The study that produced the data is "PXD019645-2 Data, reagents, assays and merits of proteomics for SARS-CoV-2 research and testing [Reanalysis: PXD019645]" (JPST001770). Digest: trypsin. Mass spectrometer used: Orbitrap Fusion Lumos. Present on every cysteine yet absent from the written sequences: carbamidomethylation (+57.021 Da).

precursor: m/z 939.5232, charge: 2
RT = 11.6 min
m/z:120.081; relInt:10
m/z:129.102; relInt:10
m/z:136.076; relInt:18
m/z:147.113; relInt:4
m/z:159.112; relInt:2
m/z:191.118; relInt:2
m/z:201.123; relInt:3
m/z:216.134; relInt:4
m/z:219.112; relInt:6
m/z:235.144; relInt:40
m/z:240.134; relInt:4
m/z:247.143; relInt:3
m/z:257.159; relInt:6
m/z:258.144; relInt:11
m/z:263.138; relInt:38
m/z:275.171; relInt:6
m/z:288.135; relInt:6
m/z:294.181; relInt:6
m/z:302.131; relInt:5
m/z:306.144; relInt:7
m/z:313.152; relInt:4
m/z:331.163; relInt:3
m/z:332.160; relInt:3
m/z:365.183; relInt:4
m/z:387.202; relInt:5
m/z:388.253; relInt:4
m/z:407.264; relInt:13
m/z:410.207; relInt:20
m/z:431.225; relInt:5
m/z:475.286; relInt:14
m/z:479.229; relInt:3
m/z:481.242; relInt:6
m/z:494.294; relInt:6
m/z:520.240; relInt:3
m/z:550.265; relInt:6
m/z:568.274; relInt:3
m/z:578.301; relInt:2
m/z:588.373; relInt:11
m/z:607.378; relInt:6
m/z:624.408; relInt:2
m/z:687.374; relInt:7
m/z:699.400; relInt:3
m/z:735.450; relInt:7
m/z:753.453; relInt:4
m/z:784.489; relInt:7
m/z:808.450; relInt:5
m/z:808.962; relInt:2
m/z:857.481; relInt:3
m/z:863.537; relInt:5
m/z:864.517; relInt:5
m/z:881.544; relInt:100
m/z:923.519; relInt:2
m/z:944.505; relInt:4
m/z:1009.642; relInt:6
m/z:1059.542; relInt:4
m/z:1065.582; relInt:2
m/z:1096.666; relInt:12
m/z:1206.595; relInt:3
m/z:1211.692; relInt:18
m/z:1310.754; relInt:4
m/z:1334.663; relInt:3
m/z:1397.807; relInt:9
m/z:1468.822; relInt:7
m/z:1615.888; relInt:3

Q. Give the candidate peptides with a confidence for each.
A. YVFASVDSKPPVISLQK
Match probability: 99%
Close rivals: none

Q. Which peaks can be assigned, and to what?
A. {"120.08": "imm F", "129.10": "y1-H2O+", "136.08": "imm Y", "147.11": "y1+", "191.12": "int FA-CO", "201.12": "int IS", "216.13": "int SK", "219.11": "int FA", "235.14": "a2+", "247.14": "int VF", "257.16": "y2-H2O+", "258.14": "y2-NH3+", "263.14": "b2+", "275.17": "y2+", "288.14": "int FAS-H2O", "294.18": "int PPV", "302.13": "int SVD", "306.14": "int FAS", "388.25": "y3+", "407.26": "int PPVI", "410.21": "b3+", "475.29": "y4+", "481.24": "b4+", "494.29": "int PPVIS", "550.27": "b5-H2O+", "568.27": "b5+", "588.37": "y5+", "607.38": "int PPVISL", "699.40": "y13++", "784.49": "y7+", "808.45": "y15++", "863.54": "y8-H2O+", "864.52": "y8-NH3+", "881.54": "y8+", "1009.64": "y9+", "1096.67": "y10+", "1211.69": "y11+", "1310.75": "y12+", "1397.81": "y13+", "1468.82": "y14+", "1615.89": "y15+"}